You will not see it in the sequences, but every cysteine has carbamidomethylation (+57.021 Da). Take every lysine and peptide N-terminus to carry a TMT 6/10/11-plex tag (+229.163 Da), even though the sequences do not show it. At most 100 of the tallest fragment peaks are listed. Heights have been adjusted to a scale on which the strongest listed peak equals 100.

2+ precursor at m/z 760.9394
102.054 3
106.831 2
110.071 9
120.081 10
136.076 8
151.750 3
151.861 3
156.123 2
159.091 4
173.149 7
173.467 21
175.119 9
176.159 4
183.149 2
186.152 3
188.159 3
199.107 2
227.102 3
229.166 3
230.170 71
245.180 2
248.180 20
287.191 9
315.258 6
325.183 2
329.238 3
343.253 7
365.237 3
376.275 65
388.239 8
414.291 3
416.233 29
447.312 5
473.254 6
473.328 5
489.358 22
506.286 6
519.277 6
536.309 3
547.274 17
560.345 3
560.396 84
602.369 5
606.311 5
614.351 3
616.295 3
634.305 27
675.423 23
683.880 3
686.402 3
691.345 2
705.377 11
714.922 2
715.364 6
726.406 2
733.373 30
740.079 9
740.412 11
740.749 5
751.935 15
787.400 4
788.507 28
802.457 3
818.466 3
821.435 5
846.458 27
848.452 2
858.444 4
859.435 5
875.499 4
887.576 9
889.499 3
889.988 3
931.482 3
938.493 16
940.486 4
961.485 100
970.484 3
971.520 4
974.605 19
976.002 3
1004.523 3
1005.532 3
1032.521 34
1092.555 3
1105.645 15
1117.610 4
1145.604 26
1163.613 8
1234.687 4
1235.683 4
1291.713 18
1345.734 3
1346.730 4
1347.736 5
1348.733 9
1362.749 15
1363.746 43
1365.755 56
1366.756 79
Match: GQ(+0.98)MSVLDALK [99%]
Mods: deamidation on Q2 | Molecular formula: C61[13C]8H119N13[15N]2O20S | Error: -2.8 ppm | Matched intensity: 58% | Backbone bonds with an ion: 9 of 9 | Protein's organism: Chaetomium thermophilum | Neutral mass: 1519.864 Da
Annotation:
- y1, 376.275
- y2, 489.358
- y3, 560.396
- y4, 675.423
- y5, 788.507
- y6, 887.576
- y7, 974.605
- y8, 1105.645
- y9, 1234.687
- b1, 287.191
- b2, 416.233
- b3, 547.274
- b4, 634.305
- b5, 733.373
- b6, 846.458
- b7, 961.485
- b8, 1032.521
- b9, 1145.604
- b4-18, 616.295
- b5-18, 715.364
- a2, 388.239
- a3, 519.277
- a4, 606.311
- a5, 705.377
- a6, 818.466
- a8, 1004.523
- a9, 1117.610
- precursor-18^2+, 751.935
- tag ion, 230.170
- a8 isotope, 1005.532
- y9 isotope, 1235.683

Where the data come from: organism=Thermochaetoides thermophila. Sample conditions: strain: CGMCC 3.17990; material: mycelium; medium: CCM medium; time: 3 days growth; temperature: 30, 50 and 55 °C mixed in one TMT set; fraction: 3. Digestion protease: trypsin. Precursors were fragmented using HCD; instrument: Q Exactive Plus.